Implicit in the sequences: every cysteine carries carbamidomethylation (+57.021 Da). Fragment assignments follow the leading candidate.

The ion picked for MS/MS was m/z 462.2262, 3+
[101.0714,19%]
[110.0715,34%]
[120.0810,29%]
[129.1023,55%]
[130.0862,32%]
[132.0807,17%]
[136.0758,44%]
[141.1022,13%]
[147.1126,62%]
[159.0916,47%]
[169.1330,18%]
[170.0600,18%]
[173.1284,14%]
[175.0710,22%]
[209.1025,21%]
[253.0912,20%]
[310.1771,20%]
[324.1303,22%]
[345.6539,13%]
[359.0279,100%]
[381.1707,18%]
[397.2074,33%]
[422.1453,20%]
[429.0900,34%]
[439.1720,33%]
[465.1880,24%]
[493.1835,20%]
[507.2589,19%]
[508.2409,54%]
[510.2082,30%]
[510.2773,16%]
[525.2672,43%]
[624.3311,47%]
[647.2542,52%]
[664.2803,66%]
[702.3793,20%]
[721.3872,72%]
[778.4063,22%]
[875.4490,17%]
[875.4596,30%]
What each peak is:
| m/z | ion |
|---|---|
| 147.1126 | y1+ +K |
| 310.1771 | y2+ +Y |
| 397.2074 | y3+ +S |
| 525.2672 | y4+ +Q |
| 624.3311 | y5+ +V |
| 721.3872 | y6+ +P |
| 778.4063 | y7+ +G |
| 875.4596 | y8+ +P |
| 439.1720 | b3+ +WDH |
| 510.2082 | b4+ +A |
| 664.2803 | b6+ +PG |
| 381.1707 | b7++ +P |
| 129.1023 | y1-H2O+ |
| 130.0862 | y1-NH3+ |
| 507.2589 | y4-H2O+ |
| 508.2409 | y4-NH3+ |
| 209.1025 | internal-HA |
| 253.0912 | internal-DH |
| 324.1303 | internal-DHA |
| 101.0714 | imm. Q |
| 110.0715 | imm. H |
| 136.0758 | imm. Y |
| 159.0916 | imm. W |
Plausible peptides:
  WDHAPGPVQSYK, 0.99
Modifications: none
Theoretical neutral mass: 1383.6571 Da
Precursor error: -0.3 ppm
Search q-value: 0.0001
Protein: Collagen alpha-1(XII) chain (col12a1b, A0A8M6YUY1)
Protein positions: 1777-1788
Measured neutral mass: 1383.657 Da
Order not fixed by the main ion series: W1-H3

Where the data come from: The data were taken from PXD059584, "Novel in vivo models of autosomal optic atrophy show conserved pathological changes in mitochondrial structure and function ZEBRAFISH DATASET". Sample source (organism): Danio rerio. The sample: material: larval heads. Protease: trypsin. The data come from Q Exactive. Fragments with a clear isotope pattern were recalculated as singly charged ions.